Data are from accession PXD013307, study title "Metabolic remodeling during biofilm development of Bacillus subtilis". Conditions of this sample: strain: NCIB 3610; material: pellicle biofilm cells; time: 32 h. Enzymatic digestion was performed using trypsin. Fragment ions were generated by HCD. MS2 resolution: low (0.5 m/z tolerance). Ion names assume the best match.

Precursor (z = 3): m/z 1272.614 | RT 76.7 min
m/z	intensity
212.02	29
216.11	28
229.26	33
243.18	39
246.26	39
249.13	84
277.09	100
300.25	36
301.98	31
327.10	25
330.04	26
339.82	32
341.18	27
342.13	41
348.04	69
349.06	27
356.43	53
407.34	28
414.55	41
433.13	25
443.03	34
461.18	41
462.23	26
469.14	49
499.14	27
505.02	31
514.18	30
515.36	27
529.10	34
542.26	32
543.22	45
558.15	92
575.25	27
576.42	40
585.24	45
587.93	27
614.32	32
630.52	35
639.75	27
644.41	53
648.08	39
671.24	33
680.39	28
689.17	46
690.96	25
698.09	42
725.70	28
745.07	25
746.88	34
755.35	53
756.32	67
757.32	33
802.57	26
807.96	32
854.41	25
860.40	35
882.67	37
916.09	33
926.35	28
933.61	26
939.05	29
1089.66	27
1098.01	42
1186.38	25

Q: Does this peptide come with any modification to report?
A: None.

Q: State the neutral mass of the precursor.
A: That works out to 3814.820 Da: (m/z − 1.00728) × 3.

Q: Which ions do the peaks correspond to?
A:
ion	m/z
y(2) +VK	246.26
y(5) +SHD	585.24
y(6) +L	698.09
y(7) +G	755.35
y(8) +V	854.41
y(13)^2+	745.07
b(2) +EF	277.09
b(3) +A	348.04
b(4) +I	461.18
b(6) +DL	689.17
b(7) +L	802.57
y(6)-H2O	680.39
b(3)-H2O	330.04
a(2)	249.13
a(4)	433.13
y(17)^3+ or b(6)-H2O	671.24

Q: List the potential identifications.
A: {"EFAIDLLNQLYENELEYTEDLYDQVGLSHDVK": "99%"}